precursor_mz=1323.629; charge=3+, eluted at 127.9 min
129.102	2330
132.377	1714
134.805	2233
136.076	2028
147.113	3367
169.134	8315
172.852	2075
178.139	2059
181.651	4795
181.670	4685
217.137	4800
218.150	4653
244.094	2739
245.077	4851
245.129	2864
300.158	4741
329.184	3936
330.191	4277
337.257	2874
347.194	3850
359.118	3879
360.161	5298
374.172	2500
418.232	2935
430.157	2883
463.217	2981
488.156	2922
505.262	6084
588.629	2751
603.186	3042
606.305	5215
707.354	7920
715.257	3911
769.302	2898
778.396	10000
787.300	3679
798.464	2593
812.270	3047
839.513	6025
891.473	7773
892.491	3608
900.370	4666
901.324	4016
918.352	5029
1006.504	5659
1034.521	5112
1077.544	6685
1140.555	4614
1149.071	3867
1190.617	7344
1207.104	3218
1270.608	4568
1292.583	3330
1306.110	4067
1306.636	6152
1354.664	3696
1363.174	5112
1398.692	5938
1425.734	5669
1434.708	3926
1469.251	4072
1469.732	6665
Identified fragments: 129.102 (y1-H2O) | 136.076 (Imm-Y) | 147.113 (y1) | 217.137 (a2) | 218.150 (y2) | 244.094 (int. EN) | 245.077 (int. DE) | 245.129 (b2) | 300.158 (int. DAI) | 329.184 (y3-H2O) | 347.194 (y3) | 359.118 (int. DEN) | 360.161 (b3) | 374.172 (int. PFE) | 418.232 (y4) | 430.157 (int. NEDA) | 463.217 (int. YLAD) | 505.262 (y5) | 606.305 (y6) | 707.354 (y7) | 715.257 (b6-NH3) | 778.396 (y8) | 891.473 (y9) | 901.324 (b8-NH3) | 918.352 (b8) | 1006.504 (y10) | 1077.544 (y11) | 1140.555 (y21-NH3++) | 1149.071 (y21++) | 1190.617 (y12) | 1306.636 (y24++) | 1354.664 (y25-NH3++) | 1363.174 (y25++) | 1398.692 (y26++) | 1469.732 (y28++)
Proposed peptide: LMDENEDAIAAALAEDLDRN(+0.98)PFEAYLADIATTSAEAK [0.65]
Measured neutral mass: 3967.865 Da

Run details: Source organism: Mycobacterium tuberculosis H37Rv. The protease used was trypsin. Run on Orbitrap Eclipse.